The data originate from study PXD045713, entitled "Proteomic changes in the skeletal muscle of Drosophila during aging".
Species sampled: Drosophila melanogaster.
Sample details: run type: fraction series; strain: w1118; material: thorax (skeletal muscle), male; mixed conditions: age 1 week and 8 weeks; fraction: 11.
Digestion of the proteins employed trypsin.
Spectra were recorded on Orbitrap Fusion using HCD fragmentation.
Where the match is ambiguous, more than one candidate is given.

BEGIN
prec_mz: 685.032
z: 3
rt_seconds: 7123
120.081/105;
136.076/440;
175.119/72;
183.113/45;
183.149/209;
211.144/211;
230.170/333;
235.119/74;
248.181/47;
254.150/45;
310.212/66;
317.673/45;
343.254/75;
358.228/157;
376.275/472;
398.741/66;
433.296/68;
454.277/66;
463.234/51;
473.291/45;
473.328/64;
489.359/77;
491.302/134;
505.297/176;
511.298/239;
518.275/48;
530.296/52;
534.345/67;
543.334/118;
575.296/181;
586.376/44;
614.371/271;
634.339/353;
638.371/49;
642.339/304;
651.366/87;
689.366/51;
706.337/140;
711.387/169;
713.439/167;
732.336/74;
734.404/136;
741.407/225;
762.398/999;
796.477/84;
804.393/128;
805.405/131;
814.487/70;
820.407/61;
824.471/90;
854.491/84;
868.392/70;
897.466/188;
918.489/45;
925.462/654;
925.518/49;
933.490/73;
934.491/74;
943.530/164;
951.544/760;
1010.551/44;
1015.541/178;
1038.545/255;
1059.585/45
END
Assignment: [TMT6plex]-QFEQYLPLVMGPVM[Oxidation]R
Confidence: near certain
Chemical formula: C91[13C]4H150N21[15N]O24S2 | Intensity explained: 63% | Bonds covered: 12 of 14 | Measured neutral mass: 2052.074 Da
Ions assigned:
y_1	175.119
y_4	518.275
y_5	575.296
y_6	706.337
y_7	805.405
y_8	918.489
y_9	1015.541
b_1	358.228
b_2	505.297
b_3	634.339
b_4	762.398
b_5	925.462
b_6	1038.545
y_4-64	454.277
y_5-64	511.298
y_6-64	642.339
y_7-64	741.407
y_8-64	854.491
y_9-64	951.544
a_4	734.404
a_5	897.466
a_6	1010.551
GPV internal	254.150
PLV internal	310.212
F immonium	120.081
Y immonium	136.076
whole tag	230.170